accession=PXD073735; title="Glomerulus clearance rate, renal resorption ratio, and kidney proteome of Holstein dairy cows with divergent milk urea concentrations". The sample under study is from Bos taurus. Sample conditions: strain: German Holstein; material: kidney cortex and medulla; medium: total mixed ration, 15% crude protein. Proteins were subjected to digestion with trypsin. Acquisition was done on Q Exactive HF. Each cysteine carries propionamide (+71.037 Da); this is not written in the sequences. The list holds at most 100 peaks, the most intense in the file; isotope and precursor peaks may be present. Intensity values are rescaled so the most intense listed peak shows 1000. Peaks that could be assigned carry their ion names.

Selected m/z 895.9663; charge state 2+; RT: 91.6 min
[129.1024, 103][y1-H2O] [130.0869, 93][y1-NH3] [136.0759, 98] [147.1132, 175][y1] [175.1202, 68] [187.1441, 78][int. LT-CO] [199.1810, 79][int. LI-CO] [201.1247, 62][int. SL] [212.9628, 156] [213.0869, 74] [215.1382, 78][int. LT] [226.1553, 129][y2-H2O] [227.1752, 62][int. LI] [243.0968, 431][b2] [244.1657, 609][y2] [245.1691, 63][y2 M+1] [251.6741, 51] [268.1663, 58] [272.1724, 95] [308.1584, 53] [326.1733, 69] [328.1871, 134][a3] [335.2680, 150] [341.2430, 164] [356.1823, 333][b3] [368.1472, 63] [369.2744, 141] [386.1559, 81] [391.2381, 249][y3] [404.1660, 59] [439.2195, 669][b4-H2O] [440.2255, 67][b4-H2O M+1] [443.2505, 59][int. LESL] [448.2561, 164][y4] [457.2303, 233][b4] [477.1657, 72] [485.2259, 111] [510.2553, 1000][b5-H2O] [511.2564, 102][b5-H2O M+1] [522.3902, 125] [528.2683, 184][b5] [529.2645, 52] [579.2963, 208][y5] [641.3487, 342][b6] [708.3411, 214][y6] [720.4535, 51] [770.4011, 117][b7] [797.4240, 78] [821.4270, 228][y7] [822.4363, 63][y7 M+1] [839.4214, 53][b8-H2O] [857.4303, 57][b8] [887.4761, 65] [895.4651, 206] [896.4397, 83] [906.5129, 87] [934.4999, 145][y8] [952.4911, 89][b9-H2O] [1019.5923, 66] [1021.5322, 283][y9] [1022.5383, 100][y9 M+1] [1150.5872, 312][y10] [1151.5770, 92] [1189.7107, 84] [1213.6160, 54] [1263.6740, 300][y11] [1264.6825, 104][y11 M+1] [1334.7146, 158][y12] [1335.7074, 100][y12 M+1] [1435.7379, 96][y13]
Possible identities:
1) [Acetyl]-AELTALESLIEMGFPK, 99%
Theoretical neutral mass: 1789.9172 Da
Precursor mass error: +0.5 ppm
Bonds covered: 14 of 15
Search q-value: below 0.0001
Source protein: UBX domain-containing protein 1 (UBXN1, Q32KW2)
Taxon: Bos taurus
Observed mass: 1789.918 Da